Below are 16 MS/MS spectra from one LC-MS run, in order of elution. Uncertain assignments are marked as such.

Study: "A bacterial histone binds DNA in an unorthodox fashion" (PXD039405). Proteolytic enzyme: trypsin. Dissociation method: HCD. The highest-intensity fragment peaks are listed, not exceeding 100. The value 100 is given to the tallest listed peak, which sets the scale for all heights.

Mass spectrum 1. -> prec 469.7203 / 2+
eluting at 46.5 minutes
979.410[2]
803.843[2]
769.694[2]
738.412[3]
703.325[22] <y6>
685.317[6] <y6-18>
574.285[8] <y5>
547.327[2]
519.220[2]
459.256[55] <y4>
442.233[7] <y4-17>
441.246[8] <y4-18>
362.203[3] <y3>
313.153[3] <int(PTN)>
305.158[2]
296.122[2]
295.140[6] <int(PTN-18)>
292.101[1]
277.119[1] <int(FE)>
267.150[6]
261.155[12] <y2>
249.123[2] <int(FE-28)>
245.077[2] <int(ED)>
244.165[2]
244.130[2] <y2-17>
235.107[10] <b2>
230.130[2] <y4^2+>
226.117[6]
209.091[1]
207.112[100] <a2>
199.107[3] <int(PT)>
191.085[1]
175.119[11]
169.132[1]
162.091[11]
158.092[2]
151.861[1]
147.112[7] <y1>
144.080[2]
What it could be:
#1 SFEDPTNK as its M+1 isotope (confident)
Mods: none | Molecular formula: C40H60N10O16 | Calculated mass: 936.4189 Da | Share of listed intensity explained: 80% | Cleavages seen: 6 of 7 | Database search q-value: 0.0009 | From protein: tRNA(Ile)-lysidine synthase (tilS, Q6MLS8) | Taxon: Bdellovibrio bacteriovorus

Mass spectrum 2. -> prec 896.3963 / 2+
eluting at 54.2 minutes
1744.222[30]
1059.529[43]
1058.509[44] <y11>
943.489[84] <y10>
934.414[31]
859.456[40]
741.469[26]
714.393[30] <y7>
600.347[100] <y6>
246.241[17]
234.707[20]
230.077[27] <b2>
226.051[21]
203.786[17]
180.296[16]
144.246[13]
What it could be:
#1 NDETSDADGTANPTAGVR as its M+1 isotope (fairly confident)
Mods: none | Molecular formula: C69H111N23O33 | Calculated mass: 1789.7715 Da | Share of listed intensity explained: 51% | Cleavages seen: 5 of 17 | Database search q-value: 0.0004 | From protein: TonB-dependent receptor (B9G79_11005, A0A1Z3N9C9) | Taxon: Bdellovibrio bacteriovorus

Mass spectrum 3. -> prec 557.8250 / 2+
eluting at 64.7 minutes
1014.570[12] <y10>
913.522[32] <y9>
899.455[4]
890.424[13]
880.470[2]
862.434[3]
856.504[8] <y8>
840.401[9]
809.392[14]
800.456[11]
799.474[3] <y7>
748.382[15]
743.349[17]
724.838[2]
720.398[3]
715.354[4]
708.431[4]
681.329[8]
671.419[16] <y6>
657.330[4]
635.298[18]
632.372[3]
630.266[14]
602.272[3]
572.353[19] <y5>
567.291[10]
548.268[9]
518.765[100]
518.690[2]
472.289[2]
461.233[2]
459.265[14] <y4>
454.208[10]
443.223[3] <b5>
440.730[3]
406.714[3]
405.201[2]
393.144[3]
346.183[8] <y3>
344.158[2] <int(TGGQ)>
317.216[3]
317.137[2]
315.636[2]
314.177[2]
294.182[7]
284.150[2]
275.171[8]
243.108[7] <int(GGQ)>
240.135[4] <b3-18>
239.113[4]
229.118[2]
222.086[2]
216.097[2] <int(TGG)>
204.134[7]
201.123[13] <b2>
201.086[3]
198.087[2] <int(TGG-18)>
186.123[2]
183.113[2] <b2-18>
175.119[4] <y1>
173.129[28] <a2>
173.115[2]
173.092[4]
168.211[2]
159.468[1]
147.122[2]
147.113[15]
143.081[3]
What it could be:
#1 VTGGQVLLNGR as its M+1 isotope (confident)
Mods: none | Molecular formula: C47H84N16O15 | Calculated mass: 1112.6302 Da | Share of listed intensity explained: 32% | Cleavages seen: 9 of 10 | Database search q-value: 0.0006 | From protein: Peptide ABC transporter ATP-binding protein (B9G79_08225, A0A1Z3NDC0) | Taxon: Bdellovibrio bacteriovorus

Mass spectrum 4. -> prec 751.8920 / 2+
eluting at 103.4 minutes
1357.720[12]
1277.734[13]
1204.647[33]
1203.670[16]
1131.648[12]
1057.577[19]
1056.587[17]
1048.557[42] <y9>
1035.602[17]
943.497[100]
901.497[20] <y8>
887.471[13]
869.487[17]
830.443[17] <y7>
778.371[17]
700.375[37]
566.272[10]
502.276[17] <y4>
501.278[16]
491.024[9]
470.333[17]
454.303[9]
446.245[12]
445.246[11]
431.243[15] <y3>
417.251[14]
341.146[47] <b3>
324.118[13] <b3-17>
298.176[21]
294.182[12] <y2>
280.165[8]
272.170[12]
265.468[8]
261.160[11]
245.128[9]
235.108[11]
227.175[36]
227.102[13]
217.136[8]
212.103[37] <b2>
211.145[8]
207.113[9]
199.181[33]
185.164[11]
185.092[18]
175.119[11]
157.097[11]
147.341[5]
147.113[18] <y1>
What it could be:
#1 NPEIFANTLAHFK as its M+1 isotope (confident)
Mods: none | Molecular formula: C70H104N18O19 | Calculated mass: 1500.7725 Da | Share of listed intensity explained: 26% | Cleavages seen: 9 of 12 | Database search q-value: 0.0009 | From protein: Uncharacterized protein (B9G79_00790, A0A1Z3N447) | Taxon: Bdellovibrio bacteriovorus

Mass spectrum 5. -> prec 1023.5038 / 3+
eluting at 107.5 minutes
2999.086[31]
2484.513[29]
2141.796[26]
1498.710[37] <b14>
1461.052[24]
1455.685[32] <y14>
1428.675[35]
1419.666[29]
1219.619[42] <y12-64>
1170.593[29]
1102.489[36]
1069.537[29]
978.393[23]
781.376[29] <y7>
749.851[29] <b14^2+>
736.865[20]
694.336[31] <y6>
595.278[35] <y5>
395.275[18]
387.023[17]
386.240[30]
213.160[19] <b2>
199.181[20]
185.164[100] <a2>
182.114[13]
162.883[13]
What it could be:
#1 VIGEC(+57.02)AGQMRPDAIIATNTSSLSVTEM(+15.99)AK as its M+2 isotope (tentative)
#2 VIGEC(+57.02)AGQMRPDAIIATNTSSLSVTEMSK as its M+2 isotope (doubtful)
Another sequence also explains some of the peaks.

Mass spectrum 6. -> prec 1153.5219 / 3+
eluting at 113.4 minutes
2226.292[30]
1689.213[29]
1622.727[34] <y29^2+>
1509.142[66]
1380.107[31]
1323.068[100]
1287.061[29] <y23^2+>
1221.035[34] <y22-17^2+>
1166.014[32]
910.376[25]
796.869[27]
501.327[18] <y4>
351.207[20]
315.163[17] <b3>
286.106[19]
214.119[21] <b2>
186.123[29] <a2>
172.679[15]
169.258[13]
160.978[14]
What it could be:
#1 NVTQEELADQGDDSVEGDNYFGTVEEDAVRR as its M+1 isotope (tentative)
#2 NVTQEELADQGDDSVEGDN(+0.98)YFGTVEEDAVRR (doubtful)
The 1 Da shift has two readings: isotope or deamidation.

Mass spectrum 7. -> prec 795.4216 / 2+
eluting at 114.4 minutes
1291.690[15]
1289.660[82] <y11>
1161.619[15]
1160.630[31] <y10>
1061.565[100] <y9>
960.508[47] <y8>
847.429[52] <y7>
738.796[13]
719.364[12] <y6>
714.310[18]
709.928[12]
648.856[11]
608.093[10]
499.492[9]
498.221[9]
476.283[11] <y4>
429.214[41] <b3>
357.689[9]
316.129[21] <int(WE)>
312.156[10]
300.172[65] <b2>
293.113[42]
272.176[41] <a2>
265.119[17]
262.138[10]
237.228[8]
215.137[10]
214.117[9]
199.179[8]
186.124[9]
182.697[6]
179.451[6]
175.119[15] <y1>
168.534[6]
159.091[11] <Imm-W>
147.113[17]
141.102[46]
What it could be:
#1 LWEVTIQQDTSLR as its M+1 isotope (confident)
Mods: none | Molecular formula: C70H113N19O23 | Calculated mass: 1587.8257 Da | Share of listed intensity explained: 62% | Cleavages seen: 8 of 12 | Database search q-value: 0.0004 | From protein: Sensory/regulatory protein RpfC (hik, Q6MJD1) | Taxon: Bdellovibrio bacteriovorus

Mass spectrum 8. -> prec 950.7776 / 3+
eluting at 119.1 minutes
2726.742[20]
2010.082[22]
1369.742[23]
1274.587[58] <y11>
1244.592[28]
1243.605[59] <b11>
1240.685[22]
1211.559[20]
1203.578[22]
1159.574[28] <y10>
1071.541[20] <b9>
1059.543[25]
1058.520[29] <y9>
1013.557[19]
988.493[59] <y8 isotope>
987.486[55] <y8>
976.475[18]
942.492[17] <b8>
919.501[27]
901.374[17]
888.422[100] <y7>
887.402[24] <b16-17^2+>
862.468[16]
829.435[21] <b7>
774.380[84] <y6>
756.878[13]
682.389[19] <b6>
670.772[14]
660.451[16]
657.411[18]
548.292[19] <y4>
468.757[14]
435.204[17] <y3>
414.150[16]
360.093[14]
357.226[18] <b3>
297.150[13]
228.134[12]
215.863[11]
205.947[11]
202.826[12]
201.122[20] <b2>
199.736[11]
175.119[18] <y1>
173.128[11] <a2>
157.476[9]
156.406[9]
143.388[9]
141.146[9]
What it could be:
#1 SLRPDLM(+15.99)IEGDMQ(+0.98)ADTAVNPEIMER as its M+2 isotope (leaning)
#2 SLRPDLM(+15.99)IEGDMQADTAVNPEIMER as its M+3 isotope (doubtful)
The 1 Da shift has two readings: isotope or deamidation.
From protein: Malate dehydrogenase (mdh, Q6MM15) | Taxon: Bdellovibrio bacteriovorus

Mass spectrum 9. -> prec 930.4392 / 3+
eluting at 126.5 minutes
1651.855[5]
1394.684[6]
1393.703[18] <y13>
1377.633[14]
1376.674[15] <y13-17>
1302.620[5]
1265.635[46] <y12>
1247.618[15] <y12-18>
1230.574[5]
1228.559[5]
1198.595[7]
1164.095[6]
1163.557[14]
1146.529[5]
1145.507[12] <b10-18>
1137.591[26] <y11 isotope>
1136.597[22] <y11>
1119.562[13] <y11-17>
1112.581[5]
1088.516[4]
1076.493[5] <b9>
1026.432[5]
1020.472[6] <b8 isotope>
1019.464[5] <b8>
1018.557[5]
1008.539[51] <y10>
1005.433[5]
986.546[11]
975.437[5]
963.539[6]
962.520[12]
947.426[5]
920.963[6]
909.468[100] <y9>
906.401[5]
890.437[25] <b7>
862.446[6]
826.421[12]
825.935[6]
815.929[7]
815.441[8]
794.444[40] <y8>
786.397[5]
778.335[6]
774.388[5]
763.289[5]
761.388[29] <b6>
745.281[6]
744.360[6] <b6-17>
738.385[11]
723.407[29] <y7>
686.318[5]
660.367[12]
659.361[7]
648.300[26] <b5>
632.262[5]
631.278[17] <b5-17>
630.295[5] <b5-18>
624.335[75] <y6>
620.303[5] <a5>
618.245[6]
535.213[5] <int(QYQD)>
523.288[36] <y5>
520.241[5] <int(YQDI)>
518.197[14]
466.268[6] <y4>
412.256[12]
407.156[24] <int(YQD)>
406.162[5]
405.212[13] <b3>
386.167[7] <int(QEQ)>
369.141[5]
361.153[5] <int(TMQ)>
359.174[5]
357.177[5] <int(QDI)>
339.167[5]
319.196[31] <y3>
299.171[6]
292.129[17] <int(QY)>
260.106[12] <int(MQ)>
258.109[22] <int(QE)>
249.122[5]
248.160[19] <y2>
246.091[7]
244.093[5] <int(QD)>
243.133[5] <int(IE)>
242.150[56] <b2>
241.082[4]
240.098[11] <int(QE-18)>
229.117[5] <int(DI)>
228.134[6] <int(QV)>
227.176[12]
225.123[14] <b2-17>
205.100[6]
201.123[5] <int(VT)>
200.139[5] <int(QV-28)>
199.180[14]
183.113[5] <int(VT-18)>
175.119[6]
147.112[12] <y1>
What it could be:
#1 IQYQDIEEGSTMQEQVDAVTGFATK as its M+1 isotope (confident)
Mods: none | Molecular formula: C119H186N30O45S | Calculated mass: 2787.2909 Da | Share of listed intensity explained: 72% | Cleavages seen: 20 of 24 | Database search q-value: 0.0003 | From protein: DNA-directed RNA polymerase subunit beta' (rpoC, Q6MJ10) | Taxon: Bdellovibrio bacteriovorus

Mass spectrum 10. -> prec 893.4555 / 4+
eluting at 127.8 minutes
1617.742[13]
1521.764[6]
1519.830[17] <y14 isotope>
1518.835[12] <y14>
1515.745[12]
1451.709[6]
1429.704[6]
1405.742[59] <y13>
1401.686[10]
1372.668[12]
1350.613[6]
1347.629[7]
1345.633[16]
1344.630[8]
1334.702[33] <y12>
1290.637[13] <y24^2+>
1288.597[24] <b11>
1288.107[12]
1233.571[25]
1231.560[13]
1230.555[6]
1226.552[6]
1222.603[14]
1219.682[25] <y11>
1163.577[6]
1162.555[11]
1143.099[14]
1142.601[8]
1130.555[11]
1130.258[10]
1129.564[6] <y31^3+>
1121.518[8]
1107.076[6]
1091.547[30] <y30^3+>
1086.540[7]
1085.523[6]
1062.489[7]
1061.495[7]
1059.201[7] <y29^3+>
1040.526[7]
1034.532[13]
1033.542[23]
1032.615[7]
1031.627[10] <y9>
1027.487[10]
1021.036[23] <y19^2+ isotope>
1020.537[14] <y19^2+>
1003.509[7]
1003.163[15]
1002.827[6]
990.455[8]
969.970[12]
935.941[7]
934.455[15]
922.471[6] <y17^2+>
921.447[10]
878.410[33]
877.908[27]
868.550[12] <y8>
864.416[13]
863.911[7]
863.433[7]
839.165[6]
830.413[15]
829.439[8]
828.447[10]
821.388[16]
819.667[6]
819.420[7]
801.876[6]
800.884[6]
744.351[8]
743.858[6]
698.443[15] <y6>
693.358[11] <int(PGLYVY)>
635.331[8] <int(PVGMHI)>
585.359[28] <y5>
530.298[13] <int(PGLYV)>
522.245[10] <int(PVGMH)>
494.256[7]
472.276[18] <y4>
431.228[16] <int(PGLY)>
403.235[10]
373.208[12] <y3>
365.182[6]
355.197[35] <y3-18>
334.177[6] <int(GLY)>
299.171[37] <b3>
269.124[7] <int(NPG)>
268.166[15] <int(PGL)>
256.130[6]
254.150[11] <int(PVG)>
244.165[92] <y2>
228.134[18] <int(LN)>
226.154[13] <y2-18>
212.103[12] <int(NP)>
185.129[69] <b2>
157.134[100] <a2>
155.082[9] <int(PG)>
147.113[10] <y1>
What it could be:
#1 ALNPGLYVYHC(+57.02)ATAPVGMHIAN(+0.98)GMYGLILVEPK (confident)
Mods: carbamidomethylation on C11 and deamidation on N22 | Molecular formula: C163H252N40O44S3 | Calculated mass: 3569.7873 Da | Share of listed intensity explained: 58% | Cleavages seen: 19 of 32 | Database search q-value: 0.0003

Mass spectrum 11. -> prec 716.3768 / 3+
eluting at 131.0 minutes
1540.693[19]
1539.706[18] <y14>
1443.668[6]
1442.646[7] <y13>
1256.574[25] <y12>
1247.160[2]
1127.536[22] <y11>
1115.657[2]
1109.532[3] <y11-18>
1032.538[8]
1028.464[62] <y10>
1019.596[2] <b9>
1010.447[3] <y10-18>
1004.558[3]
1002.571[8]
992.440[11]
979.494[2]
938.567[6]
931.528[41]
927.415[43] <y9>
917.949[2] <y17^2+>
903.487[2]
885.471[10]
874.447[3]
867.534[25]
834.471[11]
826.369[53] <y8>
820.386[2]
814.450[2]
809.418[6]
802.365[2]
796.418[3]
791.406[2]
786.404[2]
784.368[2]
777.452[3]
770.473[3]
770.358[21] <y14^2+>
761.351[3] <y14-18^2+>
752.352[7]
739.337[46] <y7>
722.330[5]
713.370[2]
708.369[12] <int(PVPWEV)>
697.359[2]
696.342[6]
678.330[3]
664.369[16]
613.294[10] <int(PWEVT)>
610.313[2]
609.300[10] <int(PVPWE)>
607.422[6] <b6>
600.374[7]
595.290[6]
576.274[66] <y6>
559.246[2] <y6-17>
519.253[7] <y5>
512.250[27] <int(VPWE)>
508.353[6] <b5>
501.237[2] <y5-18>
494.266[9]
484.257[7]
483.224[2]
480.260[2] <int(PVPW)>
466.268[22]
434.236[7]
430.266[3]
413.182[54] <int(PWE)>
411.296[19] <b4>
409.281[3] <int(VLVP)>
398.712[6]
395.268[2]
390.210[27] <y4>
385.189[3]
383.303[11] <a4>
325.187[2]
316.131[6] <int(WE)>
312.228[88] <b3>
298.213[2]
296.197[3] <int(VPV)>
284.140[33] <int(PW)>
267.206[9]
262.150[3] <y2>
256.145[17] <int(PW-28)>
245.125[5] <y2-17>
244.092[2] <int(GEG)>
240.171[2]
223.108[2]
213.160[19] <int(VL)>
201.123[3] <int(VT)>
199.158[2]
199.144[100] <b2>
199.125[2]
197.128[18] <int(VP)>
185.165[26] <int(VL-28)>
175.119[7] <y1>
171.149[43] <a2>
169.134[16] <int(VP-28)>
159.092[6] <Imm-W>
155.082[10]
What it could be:
#1 VVLVPVPWEVTTSYGEGASR as its M+1 isotope (confident)
Mods: none | Molecular formula: C98H152N24O30 | Calculated mass: 2145.1106 Da | Share of listed intensity explained: 74% | Cleavages seen: 17 of 19 | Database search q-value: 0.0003

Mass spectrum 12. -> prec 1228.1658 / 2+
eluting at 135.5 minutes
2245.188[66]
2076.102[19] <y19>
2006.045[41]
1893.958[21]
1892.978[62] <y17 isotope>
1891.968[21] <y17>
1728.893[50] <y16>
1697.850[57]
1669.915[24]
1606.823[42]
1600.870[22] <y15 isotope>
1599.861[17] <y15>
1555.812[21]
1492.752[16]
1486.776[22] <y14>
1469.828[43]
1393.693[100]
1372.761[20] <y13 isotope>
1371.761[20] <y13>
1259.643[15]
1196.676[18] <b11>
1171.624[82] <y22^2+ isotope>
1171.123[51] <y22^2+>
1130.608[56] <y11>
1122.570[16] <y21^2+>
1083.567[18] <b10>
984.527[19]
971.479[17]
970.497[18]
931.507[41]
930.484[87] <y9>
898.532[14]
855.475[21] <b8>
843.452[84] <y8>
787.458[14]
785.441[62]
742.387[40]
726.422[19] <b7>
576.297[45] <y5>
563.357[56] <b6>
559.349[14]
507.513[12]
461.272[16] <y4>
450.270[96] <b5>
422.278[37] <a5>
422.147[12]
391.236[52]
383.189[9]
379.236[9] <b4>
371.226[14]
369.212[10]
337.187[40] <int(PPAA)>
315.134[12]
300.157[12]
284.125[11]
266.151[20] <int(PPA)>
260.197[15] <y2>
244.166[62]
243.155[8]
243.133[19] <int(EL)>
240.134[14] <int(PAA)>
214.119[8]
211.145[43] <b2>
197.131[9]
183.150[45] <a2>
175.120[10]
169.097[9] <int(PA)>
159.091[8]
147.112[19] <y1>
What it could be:
#1 LPPAALYELDLQSISGPIDNSLK as its M+1 isotope (confident)
Mods: none | Molecular formula: C111H180N26O36 | Calculated mass: 2453.3054 Da | Share of listed intensity explained: 56% | Cleavages seen: 17 of 22 | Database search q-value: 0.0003 | From protein: Adhesin domain-containing protein (Bd3310, Q6MI60) | Taxon: Bdellovibrio bacteriovorus

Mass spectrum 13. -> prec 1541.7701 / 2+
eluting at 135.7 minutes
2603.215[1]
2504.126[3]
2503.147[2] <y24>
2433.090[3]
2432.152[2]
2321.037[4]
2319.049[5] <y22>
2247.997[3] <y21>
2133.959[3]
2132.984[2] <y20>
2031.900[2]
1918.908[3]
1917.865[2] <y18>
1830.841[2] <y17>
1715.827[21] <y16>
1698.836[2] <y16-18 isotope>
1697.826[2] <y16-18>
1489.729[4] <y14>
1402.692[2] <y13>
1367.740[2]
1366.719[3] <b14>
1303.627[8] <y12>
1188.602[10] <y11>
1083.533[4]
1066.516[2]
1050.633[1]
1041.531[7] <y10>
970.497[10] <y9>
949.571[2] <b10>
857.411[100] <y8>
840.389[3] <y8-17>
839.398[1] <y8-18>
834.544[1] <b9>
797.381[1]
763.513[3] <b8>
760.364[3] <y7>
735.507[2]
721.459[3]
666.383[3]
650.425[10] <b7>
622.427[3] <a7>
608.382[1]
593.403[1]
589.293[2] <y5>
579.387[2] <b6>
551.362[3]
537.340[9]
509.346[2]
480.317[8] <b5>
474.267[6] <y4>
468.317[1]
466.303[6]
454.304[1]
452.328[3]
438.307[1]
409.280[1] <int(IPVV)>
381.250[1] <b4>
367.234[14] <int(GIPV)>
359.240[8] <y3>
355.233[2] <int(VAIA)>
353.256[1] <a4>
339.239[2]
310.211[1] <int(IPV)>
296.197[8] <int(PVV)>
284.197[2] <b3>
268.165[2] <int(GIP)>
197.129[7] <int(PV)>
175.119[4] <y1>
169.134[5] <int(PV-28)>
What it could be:
#1 LGIPVVAIADTNSDPESVDFAIPGNDDAIR as its M+1 isotope (confident)
Mods: none | Molecular formula: C134H213N35O48 | Calculated mass: 3080.5302 Da | Share of listed intensity explained: 81% | Cleavages seen: 23 of 29 | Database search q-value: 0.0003 | From protein: Small ribosomal subunit protein uS2 (rpsB, Q6MGY6) | Taxon: Bdellovibrio bacteriovorus

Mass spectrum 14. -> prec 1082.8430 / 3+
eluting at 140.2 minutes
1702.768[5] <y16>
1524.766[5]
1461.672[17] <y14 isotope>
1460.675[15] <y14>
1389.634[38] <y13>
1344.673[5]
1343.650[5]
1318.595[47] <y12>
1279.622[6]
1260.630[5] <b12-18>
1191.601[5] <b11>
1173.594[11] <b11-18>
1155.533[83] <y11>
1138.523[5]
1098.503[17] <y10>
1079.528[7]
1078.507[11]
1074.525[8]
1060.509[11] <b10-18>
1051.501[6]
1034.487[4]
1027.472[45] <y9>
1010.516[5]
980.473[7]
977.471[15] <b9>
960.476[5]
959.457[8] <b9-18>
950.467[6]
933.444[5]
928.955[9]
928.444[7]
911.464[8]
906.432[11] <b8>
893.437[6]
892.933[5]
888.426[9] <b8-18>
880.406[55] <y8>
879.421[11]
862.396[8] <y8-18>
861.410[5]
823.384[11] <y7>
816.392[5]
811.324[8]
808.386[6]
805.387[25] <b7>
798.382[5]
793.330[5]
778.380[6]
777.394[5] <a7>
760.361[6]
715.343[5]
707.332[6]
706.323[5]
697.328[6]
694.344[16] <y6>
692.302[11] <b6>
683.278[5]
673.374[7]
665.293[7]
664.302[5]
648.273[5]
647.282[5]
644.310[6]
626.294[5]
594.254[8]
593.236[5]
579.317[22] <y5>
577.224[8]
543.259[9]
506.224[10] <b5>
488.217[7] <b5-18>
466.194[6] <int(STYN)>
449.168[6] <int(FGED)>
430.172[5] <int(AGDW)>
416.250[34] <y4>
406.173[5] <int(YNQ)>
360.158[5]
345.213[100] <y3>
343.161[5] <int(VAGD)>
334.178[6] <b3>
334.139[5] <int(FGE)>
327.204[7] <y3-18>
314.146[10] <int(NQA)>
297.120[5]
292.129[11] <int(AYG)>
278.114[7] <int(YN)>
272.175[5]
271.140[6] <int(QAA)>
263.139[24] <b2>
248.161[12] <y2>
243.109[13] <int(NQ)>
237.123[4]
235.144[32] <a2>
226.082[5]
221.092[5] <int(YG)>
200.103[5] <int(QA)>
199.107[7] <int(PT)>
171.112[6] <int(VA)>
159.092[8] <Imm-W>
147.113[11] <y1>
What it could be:
#1 YVAGDWLTATLSTYNQAAYGAFGEDYAPTK as its M+2 isotope (confident)
Mods: none | Molecular formula: C149H210N34O48 | Calculated mass: 3243.5037 Da | Share of listed intensity explained: 74% | Cleavages seen: 23 of 29 | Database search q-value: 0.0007 | From protein: Porin (Bd0425, Q6MQN6) | Taxon: Bdellovibrio bacteriovorus

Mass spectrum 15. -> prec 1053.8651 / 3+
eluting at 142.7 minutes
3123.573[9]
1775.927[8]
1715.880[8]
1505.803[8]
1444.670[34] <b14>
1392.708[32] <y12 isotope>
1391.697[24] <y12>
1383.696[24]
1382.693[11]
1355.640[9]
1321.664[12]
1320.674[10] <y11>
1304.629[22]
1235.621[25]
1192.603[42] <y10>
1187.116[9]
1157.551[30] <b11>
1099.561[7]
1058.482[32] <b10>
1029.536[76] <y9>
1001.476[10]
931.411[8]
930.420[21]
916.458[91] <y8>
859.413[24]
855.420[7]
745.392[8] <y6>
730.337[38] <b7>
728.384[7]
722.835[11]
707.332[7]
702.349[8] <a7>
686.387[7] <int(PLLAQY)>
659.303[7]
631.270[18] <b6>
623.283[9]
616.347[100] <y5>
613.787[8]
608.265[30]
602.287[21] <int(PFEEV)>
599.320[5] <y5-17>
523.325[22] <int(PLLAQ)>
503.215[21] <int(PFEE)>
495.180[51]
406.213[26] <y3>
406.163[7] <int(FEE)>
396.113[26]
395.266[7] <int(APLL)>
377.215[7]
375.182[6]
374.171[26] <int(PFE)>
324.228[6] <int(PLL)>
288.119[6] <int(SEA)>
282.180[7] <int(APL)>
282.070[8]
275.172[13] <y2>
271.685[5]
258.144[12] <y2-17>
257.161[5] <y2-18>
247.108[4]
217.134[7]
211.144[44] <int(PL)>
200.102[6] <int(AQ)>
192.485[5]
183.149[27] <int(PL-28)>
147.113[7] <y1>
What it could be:
#1 GAPFEEVQEAVSEAPLLAQYIGNEPLMQK as its M+1 isotope (confident)
Mods: none | Molecular formula: C141H220N34O46S | Calculated mass: 3157.5642 Da | Share of listed intensity explained: 66% | Cleavages seen: 15 of 28 | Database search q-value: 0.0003 | From protein: Penicillin-binding protein 1B (B9G79_02675, A0A1Z3N507) | Taxon: Bdellovibrio bacteriovorus

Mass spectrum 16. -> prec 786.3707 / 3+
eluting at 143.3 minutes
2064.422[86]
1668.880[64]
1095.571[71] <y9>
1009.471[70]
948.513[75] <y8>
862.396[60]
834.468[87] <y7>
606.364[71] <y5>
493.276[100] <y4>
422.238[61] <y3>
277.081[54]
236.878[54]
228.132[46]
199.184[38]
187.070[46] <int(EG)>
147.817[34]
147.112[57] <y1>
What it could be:
#1 DSTPGC(+57.02)TIEGIEFNDLLAQFK as its M+2 isotope (fairly confident)
Mods: carbamidomethylation on C6 | Molecular formula: C103H159N25O36S | Calculated mass: 2354.1100 Da | Share of listed intensity explained: 53% | Cleavages seen: 7 of 20 | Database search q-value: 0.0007 | From protein: thioredoxin-dependent peroxiredoxin (bcp, Q6MM40) | Taxon: Bdellovibrio bacteriovorus